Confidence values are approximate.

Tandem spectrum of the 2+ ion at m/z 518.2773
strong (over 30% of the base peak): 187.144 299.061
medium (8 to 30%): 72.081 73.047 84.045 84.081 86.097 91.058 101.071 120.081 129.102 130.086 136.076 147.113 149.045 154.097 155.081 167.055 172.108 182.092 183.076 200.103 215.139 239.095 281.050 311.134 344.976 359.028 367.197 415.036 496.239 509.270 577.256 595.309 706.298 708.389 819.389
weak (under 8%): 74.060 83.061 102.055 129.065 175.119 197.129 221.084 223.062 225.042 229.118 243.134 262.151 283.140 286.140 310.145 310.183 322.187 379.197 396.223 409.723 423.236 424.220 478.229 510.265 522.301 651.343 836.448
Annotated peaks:
m/z 147.11: y1
m/z 367.20: y3
m/z 496.24: y4
m/z 595.31: y5
m/z 708.39: y6
m/z 836.45: y7
m/z 200.10: b2
m/z 129.10: y1-H2O
m/z 130.09: y1-NH3
m/z 478.23: y4-H2O
m/z 409.72: y7-H2O++
m/z 182.09: b2-H2O
m/z 183.08: b2-NH3
m/z 311.13: b3-NH3
m/z 423.24: b4-H2O
m/z 424.22: b4-NH3
m/z 522.30: b5-H2O
m/z 651.34: b6-H2O
m/z 101.07: a1
m/z 172.11: a2
m/z 509.27: parent-H2O++
m/z 286.14: VEG internal
m/z 72.08: Imm-V
m/z 84.05: Imm-E-H2O
m/z 84.08: Imm-K-NH3
m/z 86.10: Imm-L/I
m/z 102.06: Imm-E
m/z 136.08: Imm-Y
Suggested sequence: QAQLVEGYK
ID confidence: 99%
PTMs: none
Calculated monoisotopic mass: 1034.5397 Da
Mass error: +0.4 ppm
Backbone bonds with an ion: 6 of 8
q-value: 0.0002
Neutral mass: 1034.540 Da

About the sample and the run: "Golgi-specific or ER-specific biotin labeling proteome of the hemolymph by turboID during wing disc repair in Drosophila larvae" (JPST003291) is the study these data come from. Species of origin: Drosophila melanogaster. Experimental condition: material: larval hemolymph; genotype: fat body Mgat2-V5-TurboID (Golgi-targeted); treatment: wing disc ablation. enzyme=trypsin. Fragmentation: HCD; instrument: Q Exactive.